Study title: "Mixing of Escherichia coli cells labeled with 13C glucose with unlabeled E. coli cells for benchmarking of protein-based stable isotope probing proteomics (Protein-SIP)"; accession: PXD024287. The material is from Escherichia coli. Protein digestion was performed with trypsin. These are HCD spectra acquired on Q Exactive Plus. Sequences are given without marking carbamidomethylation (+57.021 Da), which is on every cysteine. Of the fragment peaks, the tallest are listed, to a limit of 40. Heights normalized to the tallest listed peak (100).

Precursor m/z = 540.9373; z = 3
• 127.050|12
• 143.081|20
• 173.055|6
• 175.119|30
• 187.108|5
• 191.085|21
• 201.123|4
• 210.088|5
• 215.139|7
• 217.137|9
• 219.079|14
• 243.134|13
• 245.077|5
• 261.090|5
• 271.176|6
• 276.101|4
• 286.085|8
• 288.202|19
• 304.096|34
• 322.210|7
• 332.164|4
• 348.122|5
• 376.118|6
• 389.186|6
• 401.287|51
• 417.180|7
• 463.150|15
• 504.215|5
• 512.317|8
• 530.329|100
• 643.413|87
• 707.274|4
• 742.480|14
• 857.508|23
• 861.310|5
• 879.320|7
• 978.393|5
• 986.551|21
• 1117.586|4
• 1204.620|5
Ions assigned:
  175.119 y1
  288.202 y2
  401.287 y3
  530.329 y4
  643.413 y5
  322.210 y5^2+
  742.480 y6
  857.508 y7
  986.551 y8
  1117.586 y9
  1204.620 y10
  173.055 b2
  304.096 b3
  417.180 b4
  504.215 b5
  879.320 b8
  978.393 b9
  271.176 y2-NH3
  512.317 y4-H2O
  286.085 b3-H2O
  861.310 b8-H2O
  276.101 a3
  389.186 a4
  191.085 internal SM-CO
  201.123 internal LS
  215.139 internal LE-CO
  219.079 internal SM
  243.134 internal LE
  245.077 internal ED
  261.090 internal ME
  332.164 internal MLS
  348.122 internal SME
  376.118 internal MED
  463.150 internal SMED
Best match: GDMLSMEDVLEILR (confident)
Mods: none; Molecular formula: C68H117N17O24S2; Calculated mass: 1619.7899 Da; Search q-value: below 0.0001; Source protein: Septum site-determining protein MinD (minD, P0AEZ5); Residues: 191-204; Taxon: Escherichia coli; Neutral mass: 1619.790 Da